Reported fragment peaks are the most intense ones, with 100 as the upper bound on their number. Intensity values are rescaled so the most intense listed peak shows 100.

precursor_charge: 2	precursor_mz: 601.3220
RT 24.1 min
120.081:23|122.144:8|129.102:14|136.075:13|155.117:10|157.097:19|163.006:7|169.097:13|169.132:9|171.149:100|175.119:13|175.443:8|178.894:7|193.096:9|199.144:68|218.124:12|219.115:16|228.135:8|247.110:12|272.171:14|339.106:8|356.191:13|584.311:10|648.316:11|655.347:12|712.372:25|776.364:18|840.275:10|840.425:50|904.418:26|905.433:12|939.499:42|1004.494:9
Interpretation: VVVGAGAQM[Oxidation]TPR 0.99
Theoretical neutral mass: 1200.6285 Da
Intensity explained: 70%
Bonds covered: 6 of 11
Protein match: Glucose-methanol-choline oxidoreductase N-terminal domain-containing protein (PROFUN_10592, A0A2P6ND13)
Position in protein: 279-290
Organism: Planoprotostelium fungivorum
Stretches of unproven order: G4-A5, G6-A7, Q8-T10
What each peak is: int VG-CO (129.102) | int VG (157.097) | a2 (171.149) | y1 (175.119) | b2 (199.144) | int VGA (228.135) | y2 (272.171) | y3-NH3 (356.191) | y5-CH4SO (584.311) | y5 (648.316) | y6-CH4SO (655.347) | y7-CH4SO (712.372) | y7 (776.364) | y9-CH4SO (840.425) | y9 (904.418) | y10-CH4SO (939.499)

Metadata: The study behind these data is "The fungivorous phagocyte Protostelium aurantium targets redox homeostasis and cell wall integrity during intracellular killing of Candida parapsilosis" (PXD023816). Species in the dataset: Lodderomyces parapsilosis and Planoprotostelium fungivorum. Conditions of this sample: material: amoeba trophozoite cytoplasmic granules; medium: 2 mM phosphate buffer with Candida parapsilosis as food; extract: 2% acetic acid extract of membrane pellet, 10 kDa concentrated. Proteolysis: trypsin. MS/MS acquired on Q Exactive HF.